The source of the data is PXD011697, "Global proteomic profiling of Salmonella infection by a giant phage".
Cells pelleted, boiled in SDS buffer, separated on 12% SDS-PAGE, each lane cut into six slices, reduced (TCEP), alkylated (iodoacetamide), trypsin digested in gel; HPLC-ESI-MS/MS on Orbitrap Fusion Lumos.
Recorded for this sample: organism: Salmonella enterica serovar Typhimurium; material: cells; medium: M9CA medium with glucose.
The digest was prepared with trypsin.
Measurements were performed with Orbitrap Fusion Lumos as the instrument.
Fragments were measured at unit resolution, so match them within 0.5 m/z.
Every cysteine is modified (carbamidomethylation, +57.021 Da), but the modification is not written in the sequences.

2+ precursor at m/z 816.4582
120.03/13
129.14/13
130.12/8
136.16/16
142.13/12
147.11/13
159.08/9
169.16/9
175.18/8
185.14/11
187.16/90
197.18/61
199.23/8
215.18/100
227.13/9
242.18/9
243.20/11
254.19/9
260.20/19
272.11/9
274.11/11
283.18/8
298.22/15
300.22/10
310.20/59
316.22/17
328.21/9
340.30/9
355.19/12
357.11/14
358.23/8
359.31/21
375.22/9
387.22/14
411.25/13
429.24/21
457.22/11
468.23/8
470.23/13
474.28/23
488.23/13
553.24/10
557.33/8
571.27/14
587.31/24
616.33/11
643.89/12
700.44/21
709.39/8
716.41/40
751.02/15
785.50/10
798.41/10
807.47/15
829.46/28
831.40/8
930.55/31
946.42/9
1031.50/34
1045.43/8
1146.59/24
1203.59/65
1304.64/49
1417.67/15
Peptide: ITLTGDTTIELDVLK, 99%
Formula: C72H126N16O26
Calculated mass: 1630.9029 Da
Precursor mass error: -0.7 ppm
Share of listed intensity explained: 68%
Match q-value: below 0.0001
Order not shown by the fragments: I1-T2
Annotation: 215.18 b2 | 187.16 a2 | 1203.59 y11 | 197.18 b2-H2O | 310.20 b3-H2O | 1304.64 y12 | 716.41 y6 | 1031.50 y9 | 930.55 y8 | 829.46 y7 | 587.31 y5 | 1146.59 y10 | 474.28 y4 | 429.24 b4 | 359.31 y3 | 260.20 y2 | 807.47 precursor-H2O²⁺ | 1417.67 y13 | 411.25 b4-H2O | 147.11 y1 | 129.14 y1-H2O | 243.20 y2-NH3 | 457.22 y4-NH3 | 300.22 a3 | 328.21 b3 | 242.18 y2-H2O | 709.39 y13²⁺ | 1045.43 b10 | 468.23 b5-H2O